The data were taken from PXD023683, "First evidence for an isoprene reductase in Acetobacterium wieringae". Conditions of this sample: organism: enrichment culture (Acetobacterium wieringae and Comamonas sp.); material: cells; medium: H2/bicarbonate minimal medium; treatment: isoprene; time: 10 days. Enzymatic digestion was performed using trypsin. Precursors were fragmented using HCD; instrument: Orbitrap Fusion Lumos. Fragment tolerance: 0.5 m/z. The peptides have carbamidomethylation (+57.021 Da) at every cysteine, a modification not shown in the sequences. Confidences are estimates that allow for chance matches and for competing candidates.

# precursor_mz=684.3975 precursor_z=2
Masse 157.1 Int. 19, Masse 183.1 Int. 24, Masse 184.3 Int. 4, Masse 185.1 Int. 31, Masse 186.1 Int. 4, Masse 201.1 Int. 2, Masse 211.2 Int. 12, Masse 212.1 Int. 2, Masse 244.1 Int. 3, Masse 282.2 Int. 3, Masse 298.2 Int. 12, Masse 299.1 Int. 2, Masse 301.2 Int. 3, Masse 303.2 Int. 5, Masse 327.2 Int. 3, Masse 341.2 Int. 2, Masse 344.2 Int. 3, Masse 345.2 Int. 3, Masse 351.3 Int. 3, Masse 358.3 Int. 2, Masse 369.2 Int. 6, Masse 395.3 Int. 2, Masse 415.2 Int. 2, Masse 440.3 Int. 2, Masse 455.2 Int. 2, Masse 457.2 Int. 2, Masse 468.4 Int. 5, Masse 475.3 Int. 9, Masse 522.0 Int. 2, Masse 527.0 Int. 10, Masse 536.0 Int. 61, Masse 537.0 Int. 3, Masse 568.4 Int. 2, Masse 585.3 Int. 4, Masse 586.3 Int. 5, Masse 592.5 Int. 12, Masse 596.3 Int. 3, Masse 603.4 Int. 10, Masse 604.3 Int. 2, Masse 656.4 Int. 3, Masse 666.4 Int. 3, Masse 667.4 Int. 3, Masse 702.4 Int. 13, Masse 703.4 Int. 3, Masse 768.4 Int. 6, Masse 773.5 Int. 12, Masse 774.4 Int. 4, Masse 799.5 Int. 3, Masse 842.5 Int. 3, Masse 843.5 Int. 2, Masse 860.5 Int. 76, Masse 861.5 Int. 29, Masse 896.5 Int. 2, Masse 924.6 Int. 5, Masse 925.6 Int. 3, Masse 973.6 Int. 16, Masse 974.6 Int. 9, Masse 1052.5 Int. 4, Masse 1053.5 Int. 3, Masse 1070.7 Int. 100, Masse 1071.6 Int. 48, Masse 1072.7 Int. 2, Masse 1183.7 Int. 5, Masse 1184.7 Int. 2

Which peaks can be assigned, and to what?
  303.2 y3 +GVK
  475.3 y5 +GD
  603.4 y6 +Q
  702.4 y7 +V
  773.5 y8 +A
  860.5 y9 +S
  973.6 y10 +I
  1070.7 y11 +P
  536.0 y11++
  1183.7 y12 +I
  592.5 y12++
  185.1 b2 +AI
  298.2 b3 +I
  395.3 b4 +P
  666.4 b7 +ISA
  457.2 y5-H2O
  585.3 y6-H2O
  586.3 y6-NH3
  842.5 y9-H2O
  1052.5 y11-H2O
  527.0 y11-H2O++
  157.1 a2
  604.3 y6 M+1
  703.4 y7 M+1
  774.4 y8 M+1
  861.5 y9 M+1
  974.6 y10 M+1
  1071.6 y11 M+1
  1184.7 y12 M+1

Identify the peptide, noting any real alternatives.
AIIPISAVQGDGVK - firm

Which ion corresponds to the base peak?
Ion: y11. m/z: 1070.7. Corresponds to the last 11 residues (PISAVQGDGVK), charge 1+.